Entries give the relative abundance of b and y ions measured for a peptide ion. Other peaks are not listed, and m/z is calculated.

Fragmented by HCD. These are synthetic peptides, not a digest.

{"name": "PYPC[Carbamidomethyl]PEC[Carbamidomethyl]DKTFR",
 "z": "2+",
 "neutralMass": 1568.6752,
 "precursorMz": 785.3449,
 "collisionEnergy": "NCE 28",
 "mz": [175.119,261.123,518.207,526.745,551.330,606.760,655.287,736.818,826.388,1052.483,1212.514,1309.566],
 "relInt": [1,8,2,5,3,7,100,13,2,26,2,20],
 "ion": ["y1","b2","b4","y8++","y4","y9++","y10++","y11++","y6","y8","y9","y10"]}